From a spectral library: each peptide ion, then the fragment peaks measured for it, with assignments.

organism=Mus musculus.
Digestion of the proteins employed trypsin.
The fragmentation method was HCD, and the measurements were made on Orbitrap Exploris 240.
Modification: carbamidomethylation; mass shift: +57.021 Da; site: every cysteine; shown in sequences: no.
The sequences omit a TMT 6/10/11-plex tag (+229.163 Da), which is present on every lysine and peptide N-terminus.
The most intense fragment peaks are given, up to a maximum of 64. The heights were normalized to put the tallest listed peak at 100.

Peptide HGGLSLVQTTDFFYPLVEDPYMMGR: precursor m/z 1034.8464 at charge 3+
110.071  2 = H immonium, 120.081  17 = F immonium, 136.076  6 = Y immonium, 175.119  4 = y1, 183.149  11 = int(PL-CO)
185.092  4, 211.144  10 = int(PL), 212.102  3 = int(QT-H2O), 228.134  4 = int(VQ), 230.113  3 = int(QT)
230.170  5 = intact tag, 232.140  3 = y2, 233.128  3 = int(YP-CO), 261.123  5 = int(YP), 300.118  3 = int(TTD-H2O)
318.130  5 = int(TTD), 332.192  9 = b5-H2O^2, 341.197  9 = b5^2, 363.180  3 = y3, 367.229  5 = b1
383.742  5, 388.734  12 = b6-H2O^2, 392.163  4 = int(PYM), 397.739  16 = b6^2, 428.177  5
433.276  3, 446.188  5 = int(QTTD), 447.273  11 = b7^2, 455.786  3, 481.271  3 = b3
511.303  16 = b8^2, 552.821  8 = b9-H2O^2, 554.281  4 = int(PLVED), 561.826  6 = b9^2, 566.360  3 = a4
594.357  8 = b4, 594.841  2, 603.344  3 = b10-H2O^2, 651.851  2, 660.858  8 = b11-H2O^2
663.376  7 = b5-H2O, 669.863  23 = b11^2, 681.387  16 = b5, 729.400  3, 737.309  4 = y6-NH3
743.397  3 = b12^2, 754.336  100 = y6, 766.477  5 = a6, 776.461  7 = b6-H2O, 794.471  34 = b6
865.544  3 = a7, 869.363  7 = y7, 893.539  41 = b7, 998.405  9 = y8, 1021.598  16 = b8
1097.475  9 = y9, 1104.641  2 = b9-H2O, 1210.557  5 = y10, 1307.611  34 = y11, 1338.721  8 = b11
1470.676  8 = y12, 1485.790  3 = b12, 1617.738  3 = y13, 1618.745  3 = y13 iso1
Est. probability: 99%

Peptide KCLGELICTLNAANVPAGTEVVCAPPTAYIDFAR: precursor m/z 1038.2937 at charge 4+
133.043  6 = C(cam) immonium, 141.102  7 = int(PA-CO), 169.097  13 = int(PA), 175.119  9 = y1, 186.087  8 = int(NA)
226.118  11 = int(PAG), 309.155  13, 327.166  10 = int(PAGT), 393.224  25 = y3, 420.187  6
438.198  17, 456.208  25 = int(PAGTE), 508.250  6 = y4, 523.806  10 = b5^2, 527.278  10
537.266  8, 555.276  21 = int(PAGTEV), 575.797  29 = y10^2, 580.348  22 = b6^2, 611.343  23
611.677  28, 636.890  28 = b7^2, 654.344  8, 671.404  6, 671.903  6
706.059  13, 716.905  23 = b8^2, 721.924  8, 723.462  7, 758.371  6
758.425  16 = b9-H2O^2, 767.429  36 = b9^2, 780.476  8, 784.398  8 = y6, 814.965  11 = b10-H2O^2
823.971  25 = b10^2, 855.435  8 = y7, 880.993  38 = b11^2, 916.511  40 = b12^2, 952.029  25 = b13^2
952.531  35 = b13^2 iso1, 956.482  8 = y8, 995.557  8, 1000.538  7 = b14-NH3^2, 1009.051  39 = b14^2
1009.552  54 = b14^2 iso1, 1034.652  6, 1036.586  6, 1046.605  7 = b5, 1053.535  18 = y9
1058.585  32 = b15^2, 1059.087  45 = b15^2 iso1, 1084.185  7, 1084.610  6, 1133.568  7 = y10-NH3
1150.588  100 = y10, 1159.691  10 = b6, 1170.210  8, 1221.625  22 = y11, 1272.774  13 = b7
1381.655  28 = y12, 1382.657  31 = y12 iso1, 1480.724  16 = y13, 1580.796  6
Est. probability: 99%